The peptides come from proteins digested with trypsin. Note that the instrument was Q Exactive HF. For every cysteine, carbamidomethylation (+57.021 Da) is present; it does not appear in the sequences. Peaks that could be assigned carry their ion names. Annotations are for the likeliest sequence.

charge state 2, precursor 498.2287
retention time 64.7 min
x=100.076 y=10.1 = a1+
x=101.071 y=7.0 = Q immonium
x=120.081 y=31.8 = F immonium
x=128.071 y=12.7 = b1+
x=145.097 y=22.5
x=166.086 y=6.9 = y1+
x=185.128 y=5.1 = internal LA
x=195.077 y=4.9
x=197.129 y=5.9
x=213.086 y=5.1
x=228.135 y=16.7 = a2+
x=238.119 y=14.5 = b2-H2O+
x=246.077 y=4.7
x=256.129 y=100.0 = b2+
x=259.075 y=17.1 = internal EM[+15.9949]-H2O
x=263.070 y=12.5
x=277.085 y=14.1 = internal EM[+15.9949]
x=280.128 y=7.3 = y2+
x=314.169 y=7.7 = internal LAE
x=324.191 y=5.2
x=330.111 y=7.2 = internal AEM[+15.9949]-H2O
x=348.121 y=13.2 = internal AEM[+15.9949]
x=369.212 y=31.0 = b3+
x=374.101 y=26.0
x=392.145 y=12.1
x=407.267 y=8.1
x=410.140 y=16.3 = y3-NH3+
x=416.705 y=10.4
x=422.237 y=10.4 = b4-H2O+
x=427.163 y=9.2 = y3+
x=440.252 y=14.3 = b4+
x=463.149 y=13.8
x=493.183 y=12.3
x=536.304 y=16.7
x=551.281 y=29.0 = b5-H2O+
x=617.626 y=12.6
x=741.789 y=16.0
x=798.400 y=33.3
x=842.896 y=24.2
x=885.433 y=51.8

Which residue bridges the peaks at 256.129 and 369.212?
The match is leucine or isoleucine (L/I): gap 113.083, residue mass 113.084.

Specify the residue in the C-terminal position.
Phenylalanine [F].

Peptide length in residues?
Residue count: 8.

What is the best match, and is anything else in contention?
[+27.9949]-VQLAEM[+15.9949]NF
Probability: 0.85
Other contenders: anything else 0.15

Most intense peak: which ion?
You are looking at b2+ at m/z 256.129, which corresponds to the first 2 residues (VQ), charge 1+.